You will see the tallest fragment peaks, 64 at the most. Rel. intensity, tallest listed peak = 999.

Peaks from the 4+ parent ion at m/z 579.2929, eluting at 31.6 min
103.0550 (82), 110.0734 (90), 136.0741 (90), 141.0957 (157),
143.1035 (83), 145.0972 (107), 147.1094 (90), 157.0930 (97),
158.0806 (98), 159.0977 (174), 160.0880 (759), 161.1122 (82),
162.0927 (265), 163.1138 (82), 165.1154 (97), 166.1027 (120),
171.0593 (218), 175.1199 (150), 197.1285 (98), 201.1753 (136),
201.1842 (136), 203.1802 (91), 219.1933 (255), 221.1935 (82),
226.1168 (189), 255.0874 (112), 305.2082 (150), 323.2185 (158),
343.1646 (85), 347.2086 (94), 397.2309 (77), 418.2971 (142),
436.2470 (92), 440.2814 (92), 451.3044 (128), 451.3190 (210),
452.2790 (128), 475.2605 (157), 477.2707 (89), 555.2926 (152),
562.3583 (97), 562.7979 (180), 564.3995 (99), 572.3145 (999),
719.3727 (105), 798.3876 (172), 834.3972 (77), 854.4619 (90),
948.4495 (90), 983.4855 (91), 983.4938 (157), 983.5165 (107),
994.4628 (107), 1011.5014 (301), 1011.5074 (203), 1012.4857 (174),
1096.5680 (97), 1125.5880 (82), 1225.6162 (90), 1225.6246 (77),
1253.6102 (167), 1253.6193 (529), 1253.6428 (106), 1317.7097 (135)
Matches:
1. (+304.21)-RYEEELEINDFPQTAR 0.99
Mods: an iTRAQ 8-plex tag on the N-terminus | Molecular formula: C94[13C]7H156N27[15N]O34 | Monoisotopic mass: 2313.1544 Da | Precursor mass error: -5.1 ppm | Matched intensity: 27% | Bonds covered: 10 of 15 | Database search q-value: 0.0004 | Protein: Probable ATP-dependent RNA helicase DDX46 (Ddx46, Q569Z5) | Position in protein: 932-947 | Measured neutral mass: 2313.142 Da
Peak annotations: 136.0741 -> imm. Y | 175.1199 -> y1 | 347.2086 -> y3 | 475.2605 -> y4 | 555.2926 -> y5-NH3 | 562.7979 -> b6++ | 572.3145 -> y5 | 719.3727 -> y6 | 798.3876 -> b10++ | 834.3972 -> y7 | 948.4495 -> y8 | 994.4628 -> b5-NH3 | 1011.5074 -> b5 | 1253.6428 -> b7

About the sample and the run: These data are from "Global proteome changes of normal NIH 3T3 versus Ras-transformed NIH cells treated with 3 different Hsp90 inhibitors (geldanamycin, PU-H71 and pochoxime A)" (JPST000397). Sample from Mus musculus. Sample details: material: cultured fibroblast cells; time: 24 h treatment; medium: DMEM with 10% fetal bovine serum; mixed in run: normal NIH-3T3 and Ras-transformed NIH-3T3 cells treated with vehicle (DMSO), geldanamycin, PU-H71 or pochoxime A. For digestion, trypsin was used. Note that the instrument was TripleTOF 5600.